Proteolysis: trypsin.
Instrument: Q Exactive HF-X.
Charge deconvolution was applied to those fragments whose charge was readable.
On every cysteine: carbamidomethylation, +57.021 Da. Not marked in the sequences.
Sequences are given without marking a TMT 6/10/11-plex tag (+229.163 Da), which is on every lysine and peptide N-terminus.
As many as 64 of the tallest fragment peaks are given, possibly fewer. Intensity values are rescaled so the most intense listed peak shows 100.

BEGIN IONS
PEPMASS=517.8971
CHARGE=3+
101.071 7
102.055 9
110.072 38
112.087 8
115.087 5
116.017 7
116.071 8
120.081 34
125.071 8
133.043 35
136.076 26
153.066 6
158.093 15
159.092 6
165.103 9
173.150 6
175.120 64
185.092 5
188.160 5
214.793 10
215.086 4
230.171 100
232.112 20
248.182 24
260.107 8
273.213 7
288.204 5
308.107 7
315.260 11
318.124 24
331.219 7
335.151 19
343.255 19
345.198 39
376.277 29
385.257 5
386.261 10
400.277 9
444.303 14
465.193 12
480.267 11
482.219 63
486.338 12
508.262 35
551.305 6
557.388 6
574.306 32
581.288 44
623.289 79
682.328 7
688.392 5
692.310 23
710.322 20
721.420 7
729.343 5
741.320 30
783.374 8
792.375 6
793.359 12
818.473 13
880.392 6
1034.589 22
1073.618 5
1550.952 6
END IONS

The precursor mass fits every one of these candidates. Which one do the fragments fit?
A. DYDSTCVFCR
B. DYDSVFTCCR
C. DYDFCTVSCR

A (DYDSTCVFCR). The counts of b and y ions that match are 9 for A, 6 for B and 5 for C.

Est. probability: 0.99
Explained peaks: 112.087 Imm-R-NH3; 120.081 Imm-F; 133.043 Imm-C(cam); 136.076 Imm-Y; 158.093 y1-NH3; 175.120 y1; 230.171 cleaved tag; 232.112 int. CV-CO; 260.107 int. CV; 308.107 int. FC; 318.124 y2-NH3; 335.151 y2; 345.198 b1; 465.193 y3-NH3; 480.267 a2; 482.219 y3; 508.262 b2; 581.288 y4; 623.289 b3; 682.328 a4; 692.310 b4-H2O; 710.322 b4; 741.320 y5; 793.359 b5-H2O